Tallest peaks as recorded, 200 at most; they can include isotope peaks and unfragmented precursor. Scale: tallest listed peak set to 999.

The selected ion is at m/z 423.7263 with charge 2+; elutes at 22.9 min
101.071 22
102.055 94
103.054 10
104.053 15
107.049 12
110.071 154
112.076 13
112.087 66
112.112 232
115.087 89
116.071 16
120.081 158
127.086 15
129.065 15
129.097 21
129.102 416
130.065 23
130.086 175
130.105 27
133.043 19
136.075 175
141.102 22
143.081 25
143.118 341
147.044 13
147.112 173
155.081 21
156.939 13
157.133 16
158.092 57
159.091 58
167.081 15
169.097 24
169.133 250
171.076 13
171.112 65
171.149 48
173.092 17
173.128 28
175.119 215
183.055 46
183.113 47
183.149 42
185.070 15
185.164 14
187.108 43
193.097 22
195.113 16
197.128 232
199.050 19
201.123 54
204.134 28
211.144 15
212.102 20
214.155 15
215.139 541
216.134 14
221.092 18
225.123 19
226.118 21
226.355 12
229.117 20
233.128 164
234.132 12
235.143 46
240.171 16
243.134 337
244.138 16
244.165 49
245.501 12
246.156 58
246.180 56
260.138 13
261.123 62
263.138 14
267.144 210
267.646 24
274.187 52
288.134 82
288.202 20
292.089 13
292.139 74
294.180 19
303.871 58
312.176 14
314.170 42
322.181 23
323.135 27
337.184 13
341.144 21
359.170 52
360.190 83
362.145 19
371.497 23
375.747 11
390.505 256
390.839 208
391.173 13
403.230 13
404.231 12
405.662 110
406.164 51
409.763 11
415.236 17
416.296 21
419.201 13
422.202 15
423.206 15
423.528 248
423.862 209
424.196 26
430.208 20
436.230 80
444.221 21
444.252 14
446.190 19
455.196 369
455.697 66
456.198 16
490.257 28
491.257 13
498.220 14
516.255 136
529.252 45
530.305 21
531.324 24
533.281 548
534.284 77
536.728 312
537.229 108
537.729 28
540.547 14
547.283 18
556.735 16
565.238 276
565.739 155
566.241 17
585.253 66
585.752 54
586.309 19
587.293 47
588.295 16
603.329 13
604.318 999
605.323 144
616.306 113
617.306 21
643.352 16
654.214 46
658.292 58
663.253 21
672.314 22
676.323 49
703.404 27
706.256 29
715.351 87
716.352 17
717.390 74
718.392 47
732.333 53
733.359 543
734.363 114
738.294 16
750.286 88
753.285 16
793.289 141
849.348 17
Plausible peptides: {"IEAPW(+3.99)AR": "very likely, 90%"}
Mods: oxidation to kynurenine on W5
Error: -1.8 ppm
Explained intensity: 36%
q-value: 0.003
Protein: Large ribosomal subunit protein bL17m (MRPL17, Q9NRX2)
Residues: 42-48
Taxon: Homo sapiens
Labelled peaks:
175.119 → y1
246.156 → y2
436.230 → y3
533.281 → y4
267.144 → y4++
604.318 → y5
733.359 → y6
243.134 → b2
314.170 → b3
158.092 → y1-NH3
419.201 → y3-NH3
516.255 → y4-NH3
587.293 → y5-NH3
715.351 → y6-H2O
225.123 → b2-H2O
215.139 → a2
359.170 → internal-APW(+3.99)
430.208 → internal-APW(+3.99)A
102.055 → Imm-E
112.087 → Imm-R-NH3
159.091 → Imm-W
244.138 → b2 isotope
267.646 → y4++ isotope
534.284 → y4 isotope
588.295 → y5-NH3 isotope
605.323 → y5 isotope
716.352 → y6-H2O isotope
734.363 → y6 isotope

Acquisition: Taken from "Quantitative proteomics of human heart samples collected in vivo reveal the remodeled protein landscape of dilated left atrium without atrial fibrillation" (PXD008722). Species of origin: Homo sapiens. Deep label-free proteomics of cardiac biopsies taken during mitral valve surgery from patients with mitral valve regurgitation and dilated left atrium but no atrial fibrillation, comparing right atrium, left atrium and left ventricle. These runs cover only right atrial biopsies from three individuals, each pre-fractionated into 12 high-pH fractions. The digestion used trypsin. Note that the data were acquired on Q Exactive with HCD fragmentation.